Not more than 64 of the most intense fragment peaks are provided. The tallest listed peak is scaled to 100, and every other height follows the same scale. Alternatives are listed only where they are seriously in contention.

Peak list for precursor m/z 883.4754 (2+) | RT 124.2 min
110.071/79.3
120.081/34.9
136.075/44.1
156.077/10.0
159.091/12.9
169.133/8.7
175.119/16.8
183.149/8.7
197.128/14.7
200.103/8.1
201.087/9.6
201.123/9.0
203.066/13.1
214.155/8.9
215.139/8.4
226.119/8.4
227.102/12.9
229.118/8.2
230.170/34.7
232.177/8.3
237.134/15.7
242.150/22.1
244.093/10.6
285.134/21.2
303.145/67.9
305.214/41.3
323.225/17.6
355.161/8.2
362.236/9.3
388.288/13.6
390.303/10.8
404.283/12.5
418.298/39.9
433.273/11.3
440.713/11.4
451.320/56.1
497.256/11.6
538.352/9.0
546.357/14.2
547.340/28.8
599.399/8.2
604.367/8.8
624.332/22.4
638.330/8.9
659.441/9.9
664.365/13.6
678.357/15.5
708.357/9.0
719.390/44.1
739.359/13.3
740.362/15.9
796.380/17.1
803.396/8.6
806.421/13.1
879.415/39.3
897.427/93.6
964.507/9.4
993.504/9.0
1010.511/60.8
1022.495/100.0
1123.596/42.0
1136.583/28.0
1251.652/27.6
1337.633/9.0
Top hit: (tmtpro)-GFDDGTLLQIVHF
How sure: 99%
Close rivals: n/a
Mods: a TMTpro tag on the N-terminus | Calculated mass: 1764.9371 Da | Precursor mass error: -0.5 ppm | Cleavages seen: 9 of 12 | Protein: Large ribosomal subunit protein mL65 (Mrps30, Q9D0G0) | Organism: Mus musculus
Labelled peaks:
110.071	imm H
120.081	imm F
285.134	y2-H2O
303.145	y2
305.214	cleaved tag
362.236	b1
624.332	b3
739.359	b4
796.380	b5
879.415	b6-H2O
897.427	b6
1010.511	b7
1123.596	b8
1251.652	b9

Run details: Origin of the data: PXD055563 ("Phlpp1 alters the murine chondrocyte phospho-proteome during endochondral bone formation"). Organism of origin: Mus musculus. Protease for the digest: trypsin. The mass spectrometer used for acquisition was Orbitrap Fusion Lumos.